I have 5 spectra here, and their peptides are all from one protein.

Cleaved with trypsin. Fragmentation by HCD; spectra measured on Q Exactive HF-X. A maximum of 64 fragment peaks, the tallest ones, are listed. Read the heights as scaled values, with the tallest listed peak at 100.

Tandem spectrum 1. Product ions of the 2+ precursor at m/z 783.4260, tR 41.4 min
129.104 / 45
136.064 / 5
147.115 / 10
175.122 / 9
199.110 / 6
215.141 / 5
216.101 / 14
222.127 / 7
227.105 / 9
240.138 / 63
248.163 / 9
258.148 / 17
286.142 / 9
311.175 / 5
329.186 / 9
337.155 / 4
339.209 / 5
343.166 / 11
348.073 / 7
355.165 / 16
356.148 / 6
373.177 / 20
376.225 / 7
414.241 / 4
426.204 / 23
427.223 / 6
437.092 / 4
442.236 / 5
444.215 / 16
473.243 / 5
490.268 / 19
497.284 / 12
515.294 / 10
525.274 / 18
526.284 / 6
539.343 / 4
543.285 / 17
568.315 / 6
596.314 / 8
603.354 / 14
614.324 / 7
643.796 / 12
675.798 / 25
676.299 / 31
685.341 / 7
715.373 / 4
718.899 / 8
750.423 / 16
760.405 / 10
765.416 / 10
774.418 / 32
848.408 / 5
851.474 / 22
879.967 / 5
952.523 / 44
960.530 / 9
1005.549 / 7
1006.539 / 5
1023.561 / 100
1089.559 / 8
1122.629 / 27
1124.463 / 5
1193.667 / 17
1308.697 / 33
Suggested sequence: EKDAVATTFLNQTK 99%
Peak annotations: y9 (1023.561), b2-H2O (240.138), y1-H2O (129.104), y8 (952.523), y12 (1308.697), prec-H2O 2+ (774.418), y10 (1122.629), b4-H2O (426.204), y7 (851.474), b3 (373.177), y4 (490.268), b5-H2O (525.274), b5 (543.285), y11 (1193.667), b2 (258.148), b3-H2O (355.165), y6 (750.423), b4 (444.215), y5 (603.354), y1 (147.115), y2 (248.163), internal-DAV (286.142), y13 2+ (718.899), b6-H2O (596.314), b6 (614.324), y9-H2O (1005.549), y3 (376.225), b3-NH3 (356.148), y9-NH3 (1006.539), y4-NH3 (473.243), b7 (715.373), internal-KDAV (414.241)

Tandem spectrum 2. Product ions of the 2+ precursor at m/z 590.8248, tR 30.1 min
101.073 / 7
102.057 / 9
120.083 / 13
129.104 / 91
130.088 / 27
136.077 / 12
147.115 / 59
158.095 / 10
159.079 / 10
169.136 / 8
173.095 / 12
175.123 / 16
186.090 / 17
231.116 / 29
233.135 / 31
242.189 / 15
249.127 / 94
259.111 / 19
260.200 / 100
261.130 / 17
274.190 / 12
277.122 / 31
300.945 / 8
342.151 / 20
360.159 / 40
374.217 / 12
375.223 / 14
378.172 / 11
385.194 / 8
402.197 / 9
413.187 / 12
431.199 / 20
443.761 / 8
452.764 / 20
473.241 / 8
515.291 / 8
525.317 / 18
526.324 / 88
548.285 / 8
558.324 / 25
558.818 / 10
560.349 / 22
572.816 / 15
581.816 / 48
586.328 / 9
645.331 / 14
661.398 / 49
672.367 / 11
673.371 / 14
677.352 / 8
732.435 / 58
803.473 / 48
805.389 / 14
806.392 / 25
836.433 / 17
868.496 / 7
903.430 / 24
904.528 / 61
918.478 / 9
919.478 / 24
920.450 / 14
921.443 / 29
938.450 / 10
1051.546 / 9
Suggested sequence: EFTAATGKDIK 99%
Peak annotations: y2 (260.200), a2 (249.127), y1-H2O (129.104), y9 (904.528), y1 (147.115), y7 (732.435), y6 (661.398), prec-H2O 2+ (581.816), y8 (803.473), b3-H2O (360.159), b2 (277.122), b9 (921.443), y1-NH3 (130.088), b9-H2O (903.430), y5 (560.349), y9 2+ (452.764), b4-H2O (431.199), b2-H2O (259.111), y2-H2O (242.189), imm(F) (120.083), internal-TA (173.095), b3 (378.172), internal-TG (159.079), a1 (102.057), y9-H2O 2+ (443.761)

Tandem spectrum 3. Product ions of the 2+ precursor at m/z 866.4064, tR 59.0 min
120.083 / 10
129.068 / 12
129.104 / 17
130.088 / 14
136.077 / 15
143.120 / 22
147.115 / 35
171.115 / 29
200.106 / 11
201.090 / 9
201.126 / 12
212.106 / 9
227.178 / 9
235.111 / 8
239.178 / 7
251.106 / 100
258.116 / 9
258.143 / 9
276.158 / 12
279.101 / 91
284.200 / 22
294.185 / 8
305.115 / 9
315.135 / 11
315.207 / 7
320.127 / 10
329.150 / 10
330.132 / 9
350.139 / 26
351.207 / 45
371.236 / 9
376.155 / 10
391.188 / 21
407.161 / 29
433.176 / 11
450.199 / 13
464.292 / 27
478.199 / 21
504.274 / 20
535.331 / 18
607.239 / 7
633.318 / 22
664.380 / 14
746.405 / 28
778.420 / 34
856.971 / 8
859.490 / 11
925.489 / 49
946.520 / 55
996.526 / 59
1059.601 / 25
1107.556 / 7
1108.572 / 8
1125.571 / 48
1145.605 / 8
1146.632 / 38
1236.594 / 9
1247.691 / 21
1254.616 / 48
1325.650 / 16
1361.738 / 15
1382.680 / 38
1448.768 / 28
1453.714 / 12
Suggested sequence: DYAGAEEAFNEALGFK 99%
Peak annotations: a2 (251.106), b2 (279.101), y9 (996.526), y8 (925.489), y10 (1125.571), y11 (1254.616), y3 (351.207), y13 (1382.680), y1 (147.115), y7 (778.420), b4 (407.161), y4 (464.292), b3 (350.139), b5 (478.199), y5 (535.331), y1-H2O (129.104), y12 (1325.650), imm(Y) (136.077), y1-NH3 (130.088), y6 (664.380), internal-AG (129.068), y14 (1453.714), internal-NEA (315.135), internal-AGA (200.106), imm(F) (120.083), internal-AGAE (329.150), internal-AE (201.090), y11-H2O (1236.594), internal-AEE (330.132), y2 (294.185), internal-YA (235.111), b6 (607.239), y10-H2O (1107.556)
Likely interfering peptide: GLLSNTSISILEIDEK/2 at m/z 866.49, with b2 (171.115), y2 (276.158), b3 (284.200), b4 (371.236), y3 (391.188), y4 (504.274), y5 (633.318), y6 (746.405), y7 (859.490), y8 (946.520), y9 (1059.601), y11 (1247.691), y12 (1361.738), y13 (1448.768)

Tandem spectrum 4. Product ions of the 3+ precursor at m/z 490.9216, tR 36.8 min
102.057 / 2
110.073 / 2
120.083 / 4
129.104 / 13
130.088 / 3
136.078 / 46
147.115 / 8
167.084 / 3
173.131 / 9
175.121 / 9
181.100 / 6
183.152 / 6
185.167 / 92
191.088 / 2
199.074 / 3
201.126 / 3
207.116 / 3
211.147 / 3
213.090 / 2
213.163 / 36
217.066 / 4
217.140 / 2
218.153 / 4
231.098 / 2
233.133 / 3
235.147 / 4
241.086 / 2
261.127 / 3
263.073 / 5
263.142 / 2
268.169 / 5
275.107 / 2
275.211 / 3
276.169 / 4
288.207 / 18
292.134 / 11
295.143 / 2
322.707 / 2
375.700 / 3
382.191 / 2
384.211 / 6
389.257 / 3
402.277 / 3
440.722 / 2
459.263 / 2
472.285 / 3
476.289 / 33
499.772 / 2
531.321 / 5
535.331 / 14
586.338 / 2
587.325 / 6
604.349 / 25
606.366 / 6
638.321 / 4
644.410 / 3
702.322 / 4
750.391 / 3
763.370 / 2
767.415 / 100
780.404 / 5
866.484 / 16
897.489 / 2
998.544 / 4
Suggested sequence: M(+15.99)DPITGAYAPYKK 99%
Peak annotations: imm(Y) (136.078), y4 (535.331), y1-H2O (129.104), y1 (147.115), y5 (606.366), y4 2+ (268.169), b2 (263.073), y9 (998.544), b7-CH4SO (638.321), b7 (702.322), y1-NH3 (130.088), y2 (275.211), b2-CH4SO (199.074), y8 (897.489), y9 2+ (499.772)
Likely interfering peptide: IVYQSLTR/2 at m/z 490.29, with y1 (175.121), b2 (213.163), y2 (276.169), y3 (389.257), y4 (476.289), y5 (604.349), y6 (767.415), y7 (866.484)

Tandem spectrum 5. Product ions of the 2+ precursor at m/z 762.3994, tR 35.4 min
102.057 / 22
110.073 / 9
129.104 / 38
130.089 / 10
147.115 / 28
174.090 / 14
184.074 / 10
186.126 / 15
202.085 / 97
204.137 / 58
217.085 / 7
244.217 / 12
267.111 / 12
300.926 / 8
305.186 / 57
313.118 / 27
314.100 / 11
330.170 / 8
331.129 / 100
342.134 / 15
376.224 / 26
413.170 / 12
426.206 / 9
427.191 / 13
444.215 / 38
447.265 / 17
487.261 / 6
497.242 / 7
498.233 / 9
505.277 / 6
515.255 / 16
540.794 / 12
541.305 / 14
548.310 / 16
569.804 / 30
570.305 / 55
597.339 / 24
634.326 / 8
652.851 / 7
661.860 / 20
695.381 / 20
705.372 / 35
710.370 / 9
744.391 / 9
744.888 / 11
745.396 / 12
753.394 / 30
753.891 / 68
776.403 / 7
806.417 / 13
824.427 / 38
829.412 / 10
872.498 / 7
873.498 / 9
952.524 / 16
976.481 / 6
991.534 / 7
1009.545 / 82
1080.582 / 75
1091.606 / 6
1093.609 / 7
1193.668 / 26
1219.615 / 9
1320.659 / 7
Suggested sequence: NSELAGKEFTAATGK 99%
Peak annotations: b3 (331.129), b2 (202.085), y10 (1009.545), y11 (1080.582), prec-NH3 2+ (753.891), y2 (204.137), y3 (305.186), b4 (444.215), y8 (824.427), y1-H2O (129.104), y14 2+ (705.372), prec-H2O 2+ (753.394), y1 (147.115), b3-H2O (313.118), y4 (376.224), y12 (1193.668), y12 2+ (597.339), imm(E) (102.057), y13 2+ (661.860), y7 (695.381), y5 (447.265), y9 (952.524), y6 (548.310), b5 (515.255), y2-H2O (186.126), a2 (174.090), b4-NH3 (427.191), y8-H2O (806.417), y11 2+ (540.794), b3-NH3 (314.100), b2-H2O (184.074), b8 (829.412), y1-NH3 (130.089), b12 (1219.615), b4-H2O (426.206), internal-SEL (330.170), b5-H2O (497.242), internal-SE (217.085), y13-H2O 2+ (652.851), b13 (1320.659), y10-H2O (991.534), b9 (976.481), y10 2+ (505.277), a5 (487.261)

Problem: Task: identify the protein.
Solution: Lipoprotein (RAK27_10515, A0AAW9K2Y8, Carnobacterium maltaromaticum).

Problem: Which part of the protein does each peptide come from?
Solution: DYAGAEEAFNEALGFK (54-69), EKDAVATTFLNQTK (70-83), NSELAGKEFTAATGK (213-227), EFTAATGKDIK (220-230), MDPITGAYAPYKK (343-355).

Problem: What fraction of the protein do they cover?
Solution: 61 out of 355 residues (17%).